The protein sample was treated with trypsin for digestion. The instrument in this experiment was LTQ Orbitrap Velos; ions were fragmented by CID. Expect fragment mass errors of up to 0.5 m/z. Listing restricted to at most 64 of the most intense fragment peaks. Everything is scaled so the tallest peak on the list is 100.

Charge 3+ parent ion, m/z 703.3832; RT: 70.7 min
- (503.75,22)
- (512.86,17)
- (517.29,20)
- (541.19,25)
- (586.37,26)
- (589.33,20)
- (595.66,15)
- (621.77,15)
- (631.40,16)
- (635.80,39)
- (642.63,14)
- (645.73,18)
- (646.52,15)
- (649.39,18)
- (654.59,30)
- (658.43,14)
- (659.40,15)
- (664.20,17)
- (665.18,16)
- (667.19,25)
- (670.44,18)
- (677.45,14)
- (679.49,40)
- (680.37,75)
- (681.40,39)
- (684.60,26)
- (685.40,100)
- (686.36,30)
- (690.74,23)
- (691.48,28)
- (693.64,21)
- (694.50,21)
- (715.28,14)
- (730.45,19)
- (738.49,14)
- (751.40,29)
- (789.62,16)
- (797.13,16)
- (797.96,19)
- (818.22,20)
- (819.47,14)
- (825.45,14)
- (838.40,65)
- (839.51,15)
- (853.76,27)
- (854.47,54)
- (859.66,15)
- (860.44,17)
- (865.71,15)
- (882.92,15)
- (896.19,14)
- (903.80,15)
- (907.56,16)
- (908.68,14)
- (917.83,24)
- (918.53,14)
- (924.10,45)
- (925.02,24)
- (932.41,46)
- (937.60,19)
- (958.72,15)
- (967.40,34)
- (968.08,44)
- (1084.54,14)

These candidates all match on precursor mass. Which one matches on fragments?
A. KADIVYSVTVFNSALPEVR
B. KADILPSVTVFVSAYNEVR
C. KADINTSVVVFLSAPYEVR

Option B. Ion matches (b and y): 5 for A, 16 for B and 5 for C.

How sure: confident
Peak identities:
b10++	512.86
y4	517.29
b11++	586.37
b12++	635.80
b13++	679.49
y5	680.37
y5 isotope	681.40
y6	751.40
y7	838.40
y7 isotope	839.51
b16++	853.76
y8	937.60
b18++	967.40
y9	1084.54